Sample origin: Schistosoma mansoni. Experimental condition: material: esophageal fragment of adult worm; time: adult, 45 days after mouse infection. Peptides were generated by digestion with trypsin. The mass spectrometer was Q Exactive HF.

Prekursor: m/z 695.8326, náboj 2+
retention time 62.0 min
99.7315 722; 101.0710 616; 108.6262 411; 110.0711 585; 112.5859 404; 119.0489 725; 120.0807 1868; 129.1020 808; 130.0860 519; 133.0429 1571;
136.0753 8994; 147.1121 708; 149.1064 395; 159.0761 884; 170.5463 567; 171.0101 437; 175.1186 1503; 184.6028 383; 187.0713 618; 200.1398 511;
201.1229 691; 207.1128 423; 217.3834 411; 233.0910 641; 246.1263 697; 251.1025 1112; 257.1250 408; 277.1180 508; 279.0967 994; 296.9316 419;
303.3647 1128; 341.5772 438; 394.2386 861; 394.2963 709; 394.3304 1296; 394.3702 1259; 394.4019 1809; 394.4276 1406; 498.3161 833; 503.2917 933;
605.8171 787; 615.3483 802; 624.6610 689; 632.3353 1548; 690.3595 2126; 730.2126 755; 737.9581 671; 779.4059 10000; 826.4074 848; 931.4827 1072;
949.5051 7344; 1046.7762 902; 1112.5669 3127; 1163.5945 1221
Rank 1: YDYGIFEQSIR
Probability: 0.99
Precursor error: -4.2 ppm
Source protein: Alpha-1,4 glucan phosphorylase (A0A3Q0KNL7)
Protein's organism: Schistosoma mansoni
Measured neutral mass: 1389.651 Da
Fragment ions: 779.4059 y6, 136.0753 immonium Y, 949.5051 y8, 1112.5669 y9, 120.0807 immonium F, 632.3353 y5, 175.1186 y1, 251.1025 a2, 279.0967 b2, 503.2917 y4, 201.1229 internal-SI, 101.0710 immonium Q, 277.1180 internal-FE